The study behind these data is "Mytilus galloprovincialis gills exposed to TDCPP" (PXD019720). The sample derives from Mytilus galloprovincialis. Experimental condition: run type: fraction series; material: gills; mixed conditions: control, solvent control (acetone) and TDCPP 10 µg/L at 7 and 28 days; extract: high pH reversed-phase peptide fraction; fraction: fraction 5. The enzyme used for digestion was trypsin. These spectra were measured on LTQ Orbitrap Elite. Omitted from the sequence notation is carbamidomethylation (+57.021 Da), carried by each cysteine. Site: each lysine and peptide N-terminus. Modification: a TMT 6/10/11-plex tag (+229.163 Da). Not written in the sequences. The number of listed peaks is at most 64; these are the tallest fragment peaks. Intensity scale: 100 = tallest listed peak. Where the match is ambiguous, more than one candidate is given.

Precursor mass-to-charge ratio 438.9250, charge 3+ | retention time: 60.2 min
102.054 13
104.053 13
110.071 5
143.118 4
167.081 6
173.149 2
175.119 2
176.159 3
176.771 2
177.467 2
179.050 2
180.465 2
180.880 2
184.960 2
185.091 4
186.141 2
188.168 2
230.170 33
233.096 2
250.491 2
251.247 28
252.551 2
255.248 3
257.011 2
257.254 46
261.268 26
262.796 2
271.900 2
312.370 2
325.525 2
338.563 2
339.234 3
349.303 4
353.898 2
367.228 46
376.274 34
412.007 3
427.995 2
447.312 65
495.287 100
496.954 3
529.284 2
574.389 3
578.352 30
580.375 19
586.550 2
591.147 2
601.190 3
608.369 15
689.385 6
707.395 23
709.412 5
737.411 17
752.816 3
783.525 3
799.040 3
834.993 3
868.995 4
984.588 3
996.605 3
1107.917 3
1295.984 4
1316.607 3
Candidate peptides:
#1 HAGIEMAK (0.99)
Modifications: only the fixed ones; Formula: C52[13C]8H101N13[15N]2O15S; Calculated monoisotopic mass: 1313.7531 Da; Mass error: +0.0 ppm; Bonds covered: 6 of 7; Organism: Mytilus galloprovincialis
Ion assignments:
- imm(E), 102.05
- imm(M), 104.05
- imm(H), 110.07
- tag ion, 230.17
- a1, 339.23
- b1, 367.23
- y1, 376.27
- y2, 447.31
- b3, 495.29
- y3, 578.35
- a4, 580.38
- b4, 608.37
- y4-H2O, 689.39
- y4, 707.40
- b5, 737.41